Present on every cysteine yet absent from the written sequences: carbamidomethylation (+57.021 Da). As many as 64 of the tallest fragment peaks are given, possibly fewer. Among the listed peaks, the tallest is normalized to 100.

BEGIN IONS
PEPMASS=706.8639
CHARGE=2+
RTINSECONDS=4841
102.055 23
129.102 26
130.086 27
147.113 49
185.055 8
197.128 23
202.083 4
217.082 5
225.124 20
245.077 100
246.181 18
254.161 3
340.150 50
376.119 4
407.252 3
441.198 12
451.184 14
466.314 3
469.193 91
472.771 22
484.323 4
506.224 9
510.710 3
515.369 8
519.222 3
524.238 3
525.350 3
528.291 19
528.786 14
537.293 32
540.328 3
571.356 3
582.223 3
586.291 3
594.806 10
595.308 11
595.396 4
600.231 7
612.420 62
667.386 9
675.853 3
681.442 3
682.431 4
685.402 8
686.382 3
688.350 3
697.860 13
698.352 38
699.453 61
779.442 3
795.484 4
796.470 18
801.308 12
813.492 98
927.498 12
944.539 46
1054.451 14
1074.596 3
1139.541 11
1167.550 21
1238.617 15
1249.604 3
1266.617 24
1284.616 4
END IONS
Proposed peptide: [-17.0265]-QLDEMNSPRIVK, probability 99%
Modifications: cyclisation to pyroglutamate on the N-terminus
Backbone bonds with an ion: 9 of 11
From protein: Sulfotransferase 1E1 (SULT1E1, P49888)
Residues: 94-105
Taxon: Homo sapiens
Precursor neutral mass: 1411.713 Da
Residues whose order the peaks leave open: Q1-L2, R9-I10
Peak annotations: {"y_1 +K": 147.11, "y_2 +V": 246.18, "y_4 +RI": 515.37, "y_5 +P": 612.42, "y_6 +S": 699.45, "y_7 +N": 813.49, "y_7^2+": 407.25, "y_8 +M": 944.54, "y_8^2+": 472.77, "y_9^2+ +E": 537.29, "y_10^2+ +D": 594.81, "b_2 +[-17.0265]-QL": 225.12, "b_3 +D": 340.15, "b_4 +E": 469.19, "b_5 +M": 600.23, "b_7 +NS": 801.31, "b_10 +PRI": 1167.55, "b_11 +V": 1266.62, "y_1-18": 129.10, "y_1-17": 130.09, "y_5-17": 595.40, "y_6-18": 681.44, "y_6-17": 682.43, "y_7-18": 795.48, "y_7-17": 796.47, "y_9-18^2+": 528.29, "y_10-17^2+": 586.29, "b_4-18": 451.18, "b_5-18": 582.22, "b_9-17^2+": 519.22, "a_2": 197.13, "a_4": 441.20, "a_11": 1238.62, "parent-18^2+": 697.86, "parent-17^2+": 698.35, "internal NS": 202.08, "internal DE-28": 217.08, "internal DE": 245.08, "internal PR": 254.16, "internal DEM": 376.12, "internal PRIV": 466.31, "immonium E": 102.06, "y_10^2+ M+1": 595.31}

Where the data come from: organism=Homo sapiens. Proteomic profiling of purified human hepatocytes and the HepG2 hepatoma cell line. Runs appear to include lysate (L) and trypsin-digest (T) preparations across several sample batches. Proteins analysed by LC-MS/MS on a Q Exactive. The sample: method: Q Exactive, LC-MS/MS. The proteins were cleaved with trypsin. For these spectra the fragmentation method was HCD.